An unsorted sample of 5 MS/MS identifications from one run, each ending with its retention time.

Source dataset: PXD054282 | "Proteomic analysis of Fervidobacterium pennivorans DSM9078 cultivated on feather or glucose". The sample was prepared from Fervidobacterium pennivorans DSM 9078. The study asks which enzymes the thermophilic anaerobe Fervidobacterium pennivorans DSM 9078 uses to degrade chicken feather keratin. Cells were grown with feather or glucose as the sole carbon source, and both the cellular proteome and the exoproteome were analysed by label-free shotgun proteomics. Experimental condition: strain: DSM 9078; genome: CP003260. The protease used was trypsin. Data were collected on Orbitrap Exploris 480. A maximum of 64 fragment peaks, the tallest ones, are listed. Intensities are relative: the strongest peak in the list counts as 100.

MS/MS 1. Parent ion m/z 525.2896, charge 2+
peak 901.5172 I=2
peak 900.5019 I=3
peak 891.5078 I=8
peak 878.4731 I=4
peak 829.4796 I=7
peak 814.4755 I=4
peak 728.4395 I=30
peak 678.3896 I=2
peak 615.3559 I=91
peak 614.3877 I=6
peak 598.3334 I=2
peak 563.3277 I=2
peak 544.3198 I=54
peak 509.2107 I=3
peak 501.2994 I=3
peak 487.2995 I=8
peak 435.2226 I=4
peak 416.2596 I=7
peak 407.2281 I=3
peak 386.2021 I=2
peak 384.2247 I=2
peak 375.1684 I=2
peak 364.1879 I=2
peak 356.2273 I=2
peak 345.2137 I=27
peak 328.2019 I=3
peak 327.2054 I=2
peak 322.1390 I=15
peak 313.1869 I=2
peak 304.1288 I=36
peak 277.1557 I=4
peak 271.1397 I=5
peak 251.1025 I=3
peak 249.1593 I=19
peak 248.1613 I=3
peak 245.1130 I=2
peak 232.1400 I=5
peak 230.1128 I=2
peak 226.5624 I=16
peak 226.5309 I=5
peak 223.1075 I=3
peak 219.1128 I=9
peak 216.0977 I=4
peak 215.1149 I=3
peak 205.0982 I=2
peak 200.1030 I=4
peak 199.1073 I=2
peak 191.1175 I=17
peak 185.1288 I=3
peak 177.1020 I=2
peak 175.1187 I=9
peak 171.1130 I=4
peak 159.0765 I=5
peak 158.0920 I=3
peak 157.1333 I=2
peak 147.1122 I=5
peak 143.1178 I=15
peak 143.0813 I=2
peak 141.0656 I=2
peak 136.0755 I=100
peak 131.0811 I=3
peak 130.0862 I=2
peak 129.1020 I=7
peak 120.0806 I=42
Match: ASYIAGAAIGR - 0.99
Interpreted peaks:
131.0811 a2
136.0755 imm(Y)
141.0656 b2-H2O
143.0813 internal AA
143.1178 internal IG-CO
157.1333 internal IA-CO
158.0920 y1-NH3
159.0765 b2
171.1130 internal IG
175.1187 y1
185.1288 internal IA
200.1030 internal AGA
215.1149 y2-NH3
223.1075 internal SY-CO
232.1400 y2
249.1593 internal YI-CO
251.1025 internal SY
271.1397 internal AGAA
277.1557 internal YI
304.1288 b3-H2O
313.1869 internal IAGA
322.1390 b3
364.1879 internal SYI
407.2281 a4
416.2596 y4
435.2226 b4
487.2995 y5
544.3198 y6
598.3334 y7-NH3
615.3559 y7
728.4395 y8
891.5078 y9
Probably mixed in: FASQLGVPTK [z=2] - y1 147.1122, b2 219.1128, y2 248.1613, y3 345.2137, y5 501.2994, y6 614.3877, y8 829.4796
Retention time: 41.8 min

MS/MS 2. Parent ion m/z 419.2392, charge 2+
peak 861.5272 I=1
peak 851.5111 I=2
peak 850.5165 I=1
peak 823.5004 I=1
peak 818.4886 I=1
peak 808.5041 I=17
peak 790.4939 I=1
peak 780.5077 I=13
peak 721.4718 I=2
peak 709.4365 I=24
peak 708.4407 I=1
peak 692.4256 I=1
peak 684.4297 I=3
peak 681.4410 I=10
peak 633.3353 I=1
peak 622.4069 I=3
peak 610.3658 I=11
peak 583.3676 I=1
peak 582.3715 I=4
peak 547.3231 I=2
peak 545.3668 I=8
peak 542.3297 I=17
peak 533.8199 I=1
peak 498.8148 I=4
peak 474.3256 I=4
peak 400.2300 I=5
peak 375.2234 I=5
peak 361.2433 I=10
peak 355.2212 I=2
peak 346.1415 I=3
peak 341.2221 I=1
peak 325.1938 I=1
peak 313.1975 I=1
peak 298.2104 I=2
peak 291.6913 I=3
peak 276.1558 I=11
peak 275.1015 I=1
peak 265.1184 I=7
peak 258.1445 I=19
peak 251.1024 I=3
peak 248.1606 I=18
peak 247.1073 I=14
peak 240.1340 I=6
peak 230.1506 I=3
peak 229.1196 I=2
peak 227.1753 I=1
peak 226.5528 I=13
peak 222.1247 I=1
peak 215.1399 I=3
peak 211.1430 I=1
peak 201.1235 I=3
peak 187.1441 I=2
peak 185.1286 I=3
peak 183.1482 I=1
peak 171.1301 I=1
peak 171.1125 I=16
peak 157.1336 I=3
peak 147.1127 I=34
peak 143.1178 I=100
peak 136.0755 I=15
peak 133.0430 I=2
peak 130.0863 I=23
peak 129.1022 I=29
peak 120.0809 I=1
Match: EYALITK - 0.99
Interpreted peaks:
129.1022 y1-H2O
130.0863 y1-NH3
136.0755 imm(Y)
147.1127 y1
230.1506 y2-H2O
248.1606 y2
265.1184 a2
275.1015 b2-H2O
298.2104 internal ALI
346.1415 b3-H2O
361.2433 y3
474.3256 y4
545.3668 y5
708.4407 y6
Retention time: 38.0 min

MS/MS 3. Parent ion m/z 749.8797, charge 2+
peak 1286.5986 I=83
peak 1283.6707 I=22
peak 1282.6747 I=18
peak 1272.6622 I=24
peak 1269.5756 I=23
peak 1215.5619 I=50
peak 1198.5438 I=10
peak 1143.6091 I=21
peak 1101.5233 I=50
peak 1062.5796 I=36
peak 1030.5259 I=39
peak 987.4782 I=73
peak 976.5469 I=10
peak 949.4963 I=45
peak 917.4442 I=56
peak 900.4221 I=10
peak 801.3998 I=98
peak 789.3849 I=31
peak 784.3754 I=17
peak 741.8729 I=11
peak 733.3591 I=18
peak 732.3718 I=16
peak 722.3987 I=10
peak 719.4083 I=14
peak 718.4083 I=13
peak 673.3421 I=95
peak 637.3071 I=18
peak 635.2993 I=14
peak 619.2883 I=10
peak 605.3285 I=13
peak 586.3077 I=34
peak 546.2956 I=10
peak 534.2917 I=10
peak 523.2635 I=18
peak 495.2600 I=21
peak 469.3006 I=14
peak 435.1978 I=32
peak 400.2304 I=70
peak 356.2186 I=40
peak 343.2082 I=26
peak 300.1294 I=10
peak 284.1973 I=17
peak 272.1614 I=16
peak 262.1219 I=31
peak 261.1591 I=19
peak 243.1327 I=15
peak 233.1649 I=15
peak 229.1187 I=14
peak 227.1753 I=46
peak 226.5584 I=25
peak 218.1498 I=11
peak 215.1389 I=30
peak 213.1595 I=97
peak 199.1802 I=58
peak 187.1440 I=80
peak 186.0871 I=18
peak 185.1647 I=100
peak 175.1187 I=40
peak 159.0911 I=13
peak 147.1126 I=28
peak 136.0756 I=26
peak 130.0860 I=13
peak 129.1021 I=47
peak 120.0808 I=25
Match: VLANNWQSWGPAR - 0.99
Interpreted peaks:
159.0911 imm(W)
175.1187 y1
185.1647 a2
186.0871 internal AN
213.1595 b2
284.1973 b3
300.1294 internal ANN
343.2082 y3
400.2304 y4
495.2600 b5-NH3
586.3077 y5
673.3421 y6
784.3754 y7-NH3
801.3998 y7
987.4782 y8
1101.5233 y9
1198.5438 y10-NH3
1215.5619 y10
1269.5756 y11-NH3
1286.5986 y11
Retention time: 66.2 min

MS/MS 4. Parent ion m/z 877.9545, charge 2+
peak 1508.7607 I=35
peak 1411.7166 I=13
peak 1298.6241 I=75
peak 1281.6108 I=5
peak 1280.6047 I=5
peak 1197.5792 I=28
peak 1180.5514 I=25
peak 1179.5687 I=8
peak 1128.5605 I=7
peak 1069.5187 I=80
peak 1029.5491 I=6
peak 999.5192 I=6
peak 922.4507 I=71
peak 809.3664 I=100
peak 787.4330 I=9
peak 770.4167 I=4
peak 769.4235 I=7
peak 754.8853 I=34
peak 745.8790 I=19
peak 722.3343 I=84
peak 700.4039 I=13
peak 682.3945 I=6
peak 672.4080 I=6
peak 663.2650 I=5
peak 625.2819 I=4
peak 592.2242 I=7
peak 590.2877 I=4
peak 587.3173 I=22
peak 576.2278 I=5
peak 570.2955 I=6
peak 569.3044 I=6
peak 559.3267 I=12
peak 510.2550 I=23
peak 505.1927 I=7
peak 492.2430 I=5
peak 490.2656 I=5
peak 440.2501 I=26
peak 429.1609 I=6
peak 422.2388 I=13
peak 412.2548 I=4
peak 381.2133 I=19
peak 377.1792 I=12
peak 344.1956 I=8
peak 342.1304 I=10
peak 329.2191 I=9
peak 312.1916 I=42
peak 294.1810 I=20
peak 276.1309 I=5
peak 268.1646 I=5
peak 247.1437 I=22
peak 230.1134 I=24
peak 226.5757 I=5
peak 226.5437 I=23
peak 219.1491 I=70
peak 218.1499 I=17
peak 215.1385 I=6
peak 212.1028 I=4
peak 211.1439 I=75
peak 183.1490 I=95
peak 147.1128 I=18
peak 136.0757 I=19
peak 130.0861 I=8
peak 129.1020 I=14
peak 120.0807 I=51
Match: FVPLTQFLSPDEYAK - 0.99
Interpreted peaks:
120.0807 imm(F)
129.1020 y1-H2O
130.0861 y1-NH3
136.0757 imm(Y)
147.1128 y1
183.1490 internal PL-CO
211.1439 internal PL
212.1028 internal TQ-H2O
215.1385 internal LT
218.1499 y2
219.1491 a2
230.1134 internal TQ
247.1437 b2
294.1810 internal PLT-H2O
312.1916 internal PLT
342.1304 internal PDE
344.1956 b3
377.1792 internal TQF
381.2133 y3
429.1609 internal SPDE
440.2501 internal PLTQ
490.2656 internal LTQF
492.2430 y4-H2O
505.1927 internal PDEY
510.2550 y4
576.2278 internal PDEYA
587.3173 internal PLTQF
590.2877 y10-H2O++
625.2819 y5
700.4039 internal PLTQFL
722.3343 y6
745.8790 y13-H2O++
754.8853 y13++
809.3664 y7
922.4507 y8
1069.5187 y9
1179.5687 y10-H2O
1180.5514 y10-NH3
1197.5792 y10
1280.6047 y11-H2O
1281.6108 y11-H2O isotope
1298.6241 y11
1411.7166 y12
1508.7607 y13
Retention time: 95.1 min

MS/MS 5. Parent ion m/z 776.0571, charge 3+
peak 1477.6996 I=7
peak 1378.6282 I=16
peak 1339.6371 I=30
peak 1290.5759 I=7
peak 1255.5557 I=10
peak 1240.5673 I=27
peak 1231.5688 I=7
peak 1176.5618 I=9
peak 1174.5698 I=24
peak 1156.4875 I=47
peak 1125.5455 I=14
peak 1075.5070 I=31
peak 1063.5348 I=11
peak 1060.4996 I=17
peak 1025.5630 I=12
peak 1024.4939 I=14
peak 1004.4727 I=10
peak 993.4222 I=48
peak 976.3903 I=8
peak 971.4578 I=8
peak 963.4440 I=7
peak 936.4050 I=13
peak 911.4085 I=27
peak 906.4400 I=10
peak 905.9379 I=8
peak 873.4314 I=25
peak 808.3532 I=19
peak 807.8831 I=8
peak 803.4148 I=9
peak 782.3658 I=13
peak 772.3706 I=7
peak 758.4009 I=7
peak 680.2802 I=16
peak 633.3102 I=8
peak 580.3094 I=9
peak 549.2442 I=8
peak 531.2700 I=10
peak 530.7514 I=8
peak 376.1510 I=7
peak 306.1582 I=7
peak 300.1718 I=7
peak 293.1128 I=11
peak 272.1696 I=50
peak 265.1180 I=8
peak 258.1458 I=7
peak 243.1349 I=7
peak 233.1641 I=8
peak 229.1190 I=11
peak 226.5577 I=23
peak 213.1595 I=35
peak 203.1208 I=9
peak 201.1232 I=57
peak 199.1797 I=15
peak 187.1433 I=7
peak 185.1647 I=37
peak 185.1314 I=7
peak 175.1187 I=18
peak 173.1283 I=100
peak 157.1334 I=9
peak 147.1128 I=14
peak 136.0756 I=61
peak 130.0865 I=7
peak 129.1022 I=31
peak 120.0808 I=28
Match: TVAIMPVHVFGNPC(cam)AVEEVEK - 0.99
Interpreted peaks:
120.0808 imm(F)
129.1022 y1-H2O
130.0865 y1-NH3
147.1128 y1
173.1283 a2
201.1232 b2
258.1458 y2-H2O
530.7514 y9++
633.3102 y5
803.4148 y7
807.8831 y14++
905.9379 y16++
906.4400 y16++ isotope
963.4440 y8
971.4578 y17++
1060.4996 y9
1063.5348 y19++
1231.5688 y11
1378.6282 y12
1477.6996 y13
Probably mixed in: VIVDTIESDLYER [z=2] - y1 175.1187, b2 213.1595, y4 580.3094, y6 782.3658, y7 911.4085, y8 1024.4939, y9 1125.5455, y10 1240.5673, y11 1339.6371
Retention time: 75.3 min